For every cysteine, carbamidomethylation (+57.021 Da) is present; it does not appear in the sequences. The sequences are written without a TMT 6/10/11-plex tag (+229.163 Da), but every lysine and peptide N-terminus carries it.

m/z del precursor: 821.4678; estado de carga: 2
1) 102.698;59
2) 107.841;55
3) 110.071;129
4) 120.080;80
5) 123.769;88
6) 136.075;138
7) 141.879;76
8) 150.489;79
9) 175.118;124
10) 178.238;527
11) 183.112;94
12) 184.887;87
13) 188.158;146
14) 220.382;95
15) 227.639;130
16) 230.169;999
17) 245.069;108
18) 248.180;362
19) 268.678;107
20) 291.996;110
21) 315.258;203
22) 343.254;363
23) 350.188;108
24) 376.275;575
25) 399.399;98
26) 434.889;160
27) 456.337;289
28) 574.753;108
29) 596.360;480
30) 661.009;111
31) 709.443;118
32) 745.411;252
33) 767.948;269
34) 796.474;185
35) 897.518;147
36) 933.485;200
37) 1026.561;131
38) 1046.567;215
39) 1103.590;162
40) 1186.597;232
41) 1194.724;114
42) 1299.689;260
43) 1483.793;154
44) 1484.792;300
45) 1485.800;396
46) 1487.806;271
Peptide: LLCETSLGYK
Assignment confidence: 99%
Not ruled out: none
Elemental formula: C68[13C]8H126N14[15N]2O21S
Cleavages seen: 9 of 9
Stretches of unproven order: none
Labelled peaks:
376.275 → y1+
596.360 → y3+
709.443 → y4+
796.474 → y5+
897.518 → y6+
1026.561 → y7+
1186.597 → y8+
1299.689 → y9+
343.254 → b1+
456.337 → b2+
745.411 → b4+
933.485 → b6+
1046.567 → b7+
1103.590 → b8+
315.258 → a1+
136.075 → immonium Y
230.169 → whole tag

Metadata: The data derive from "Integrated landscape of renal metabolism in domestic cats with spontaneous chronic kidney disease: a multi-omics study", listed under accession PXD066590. This sample is of Felis catus origin. Experimental condition: material: kidney cortex. enzyme=trypsin. Tandem mass spectra were obtained on Orbitrap Fusion Lumos.